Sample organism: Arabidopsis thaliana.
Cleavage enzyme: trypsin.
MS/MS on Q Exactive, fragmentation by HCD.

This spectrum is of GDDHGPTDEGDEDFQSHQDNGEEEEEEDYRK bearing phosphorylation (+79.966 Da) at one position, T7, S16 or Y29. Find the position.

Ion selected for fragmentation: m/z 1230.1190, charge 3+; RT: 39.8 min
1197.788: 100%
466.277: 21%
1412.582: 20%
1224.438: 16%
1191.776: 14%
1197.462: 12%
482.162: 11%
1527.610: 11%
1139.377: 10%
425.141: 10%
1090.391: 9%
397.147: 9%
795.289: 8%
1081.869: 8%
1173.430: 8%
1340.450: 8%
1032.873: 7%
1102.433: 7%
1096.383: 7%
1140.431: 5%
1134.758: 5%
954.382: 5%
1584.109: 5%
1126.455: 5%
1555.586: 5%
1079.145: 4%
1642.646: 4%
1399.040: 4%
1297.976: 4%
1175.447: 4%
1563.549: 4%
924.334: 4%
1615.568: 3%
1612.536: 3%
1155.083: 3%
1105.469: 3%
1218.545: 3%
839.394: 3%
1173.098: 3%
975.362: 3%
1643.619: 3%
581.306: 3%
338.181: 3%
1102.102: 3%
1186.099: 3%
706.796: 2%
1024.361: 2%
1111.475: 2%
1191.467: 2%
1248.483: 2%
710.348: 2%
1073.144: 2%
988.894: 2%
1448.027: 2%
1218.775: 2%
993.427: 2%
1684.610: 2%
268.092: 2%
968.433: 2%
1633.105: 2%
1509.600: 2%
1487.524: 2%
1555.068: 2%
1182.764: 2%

Agreement with b8+ at 795.289, b11+ at 1096.383 and b13+ at 1340.450 is found for S16 but not for T7. S16, not Y29, is consistent with y3+ at 466.277, b19++ at 1081.869 and y11+ at 1412.582. S16 carries the modification: GDDHGPTDEGDEDFQS(ph)HQDNGEEEEEEDYRK.

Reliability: 99%
Fragment matches:
- y3+, 466.277
- y11+, 1412.582
- precursor-NH3+++, 1224.438
- precursor-H3PO4+++, 1197.462
- b5+, 482.162
- b4+, 425.141
- a4+, 397.147
- b8+, 795.289
- b19++, 1081.869
- b13+, 1340.450
- b19-H3PO4++, 1032.873
- b11+, 1096.383
- y25++, 1555.586
- b9+, 924.334
- b15+, 1615.568
- y6+, 839.394
- b18-H3PO4++, 975.362
- y4+, 581.306
- y11++, 706.796
- b18++, 1024.361
- y5+, 710.348
- b16-H3PO4+, 1684.610
- y7+, 968.433
- y12-NH3+, 1509.600
- b14+, 1487.524